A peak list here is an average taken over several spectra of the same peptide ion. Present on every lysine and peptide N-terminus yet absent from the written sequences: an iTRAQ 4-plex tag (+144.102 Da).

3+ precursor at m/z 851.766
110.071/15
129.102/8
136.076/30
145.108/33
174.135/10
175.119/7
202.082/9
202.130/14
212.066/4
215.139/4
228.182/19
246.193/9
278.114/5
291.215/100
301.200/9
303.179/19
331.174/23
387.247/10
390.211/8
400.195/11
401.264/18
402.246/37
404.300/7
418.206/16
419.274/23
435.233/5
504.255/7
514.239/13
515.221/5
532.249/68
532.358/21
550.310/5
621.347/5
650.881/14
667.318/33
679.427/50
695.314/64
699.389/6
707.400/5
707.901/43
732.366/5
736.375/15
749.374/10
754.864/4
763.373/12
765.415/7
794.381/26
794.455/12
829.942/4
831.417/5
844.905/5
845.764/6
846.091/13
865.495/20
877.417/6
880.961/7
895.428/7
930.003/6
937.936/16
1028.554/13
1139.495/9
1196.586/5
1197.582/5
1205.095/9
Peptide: GESNYVTEDNKYADFLQK, probability 0.99
Modified residues: only the fixed ones
Residues the ladder does not order: none
Assigned peaks: y1 at 291.215; y2 at 419.274; y3 at 532.358; y4 at 679.427; y5 at 794.455; y6 at 865.495; y7 at 1028.554; y8(2+) at 650.881; y9(2+) at 707.901; y10(2+) at 765.415; y11(2+) at 829.942; y13(2+) at 930.003; b1 at 202.130; b2 at 331.174; b3 at 418.206; b4 at 532.249; b5 at 695.314; b6 at 794.381; b7 at 895.428; b9 at 1139.495; b11(2+) at 763.373; b12(2+) at 844.905; b14(2+) at 937.936; y2-H2O at 401.264; y2-NH3 at 402.246; y9-NH3(2+) at 699.389; b3-H2O at 400.195; b4-H2O at 514.239; b4-NH3 at 515.221; b7-H2O at 877.417; b11-NH3(2+) at 754.864; a1 at 174.135; a2 at 303.179; a3 at 390.211; a4 at 504.255; a5 at 667.318; precursor-H2O(3+) at 845.764; precursor-NH3(3+) at 846.091; int SN at 202.082; int NY at 278.114; int NK at 387.247; int NKY at 550.310; int NKYA at 621.347; Y immonium at 136.076; tag ion at 145.108

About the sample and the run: The analysed material came from Plasmodium falciparum. Acquired with HCD fragmentation.